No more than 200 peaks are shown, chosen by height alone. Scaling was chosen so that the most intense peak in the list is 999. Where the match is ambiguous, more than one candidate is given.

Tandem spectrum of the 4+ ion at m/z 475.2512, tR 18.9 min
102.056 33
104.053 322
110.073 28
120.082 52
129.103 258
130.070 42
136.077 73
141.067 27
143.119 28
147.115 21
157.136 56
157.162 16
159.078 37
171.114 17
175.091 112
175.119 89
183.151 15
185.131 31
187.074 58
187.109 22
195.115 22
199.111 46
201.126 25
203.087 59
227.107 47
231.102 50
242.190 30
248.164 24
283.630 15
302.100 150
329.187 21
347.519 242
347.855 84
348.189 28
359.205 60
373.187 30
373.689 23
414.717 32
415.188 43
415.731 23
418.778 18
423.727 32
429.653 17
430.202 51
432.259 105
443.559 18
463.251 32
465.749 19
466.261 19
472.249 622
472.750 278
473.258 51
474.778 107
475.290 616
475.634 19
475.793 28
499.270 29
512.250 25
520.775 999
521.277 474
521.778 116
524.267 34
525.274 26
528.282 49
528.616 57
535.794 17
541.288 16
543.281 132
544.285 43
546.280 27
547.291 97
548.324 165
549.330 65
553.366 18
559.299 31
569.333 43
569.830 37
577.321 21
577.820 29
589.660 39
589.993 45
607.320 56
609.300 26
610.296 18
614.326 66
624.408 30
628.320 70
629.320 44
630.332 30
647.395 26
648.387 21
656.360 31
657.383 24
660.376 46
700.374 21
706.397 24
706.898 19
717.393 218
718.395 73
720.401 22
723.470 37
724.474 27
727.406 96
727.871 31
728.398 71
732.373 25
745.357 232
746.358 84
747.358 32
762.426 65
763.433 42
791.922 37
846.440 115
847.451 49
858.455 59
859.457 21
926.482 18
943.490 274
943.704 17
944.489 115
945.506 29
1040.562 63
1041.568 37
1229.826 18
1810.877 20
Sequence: MALKDADLPPEGLDKER (very strong)
Monoisotopic mass: 1896.9615 Da; Share of listed intensity explained: 66%; Bond coverage: 15 of 16; Organism: Acididesulfobacillus acetoxydans; Measured neutral mass: 1896.976 Da; Order taken from the database: K15-E16
Ions assigned:
mz,ion
102.06,Imm-E
104.05,Imm-M
143.12,int(GL-CO)
157.14,int(AL-CO)
159.08,int(DA-CO)
171.11,int(GL)
175.09,a2
175.12,y1
185.13,int(AL)
187.07,int(DA)
195.12,int(PP)
199.11,int(PE-CO)
203.09,b2
227.11,int(PE)
242.19,int(LK)
302.10,int(DAD)
347.52,y9³⁺
347.86,y9³⁺ isotope
348.19,y9³⁺ 2nd isotope
359.21,y6²⁺
373.19,b7²⁺
373.69,b7²⁺ isotope
414.72,y7-H2O²⁺
415.19,int(DADL)
423.73,y7²⁺
432.26,y3
463.25,y8-H2O²⁺
472.25,y8²⁺
472.75,y8²⁺ isotope
512.25,y9-NH3²⁺
520.78,y9²⁺
521.28,y9²⁺ isotope
521.78,y9²⁺ 2nd isotope
528.28,y14³⁺
528.62,y14³⁺ isotope
541.29,b5-H2O
547.29,y4
559.30,b5
577.32,y10²⁺
577.82,y10²⁺ isotope
589.66,y16³⁺
589.99,y16³⁺ isotope
630.33,b6
660.38,y5
700.37,y6-NH3
717.39,y6
718.40,y6 isotope
727.87,y13²⁺
745.36,b7
746.36,b7 isotope
747.36,b7 2nd isotope
791.92,y14²⁺
846.44,y7
858.46,b8
859.46,b8 isotope
926.48,y8-NH3
943.49,y8
944.49,y8 isotope
1040.56,y9
1041.57,y9 isotope

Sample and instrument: Sample species: Acididesulfobacillus acetoxydans. Conditions of this sample: strain: DSM 29876; material: cells; medium: anoxic basal medium with glycerol and yeast extract; time: mid-exponential phase; treatment: nitrate as electron acceptor (20 mM nitrate). Digestion of the proteins employed trypsin. Run on Orbitrap Exploris 480, fragmented with HCD.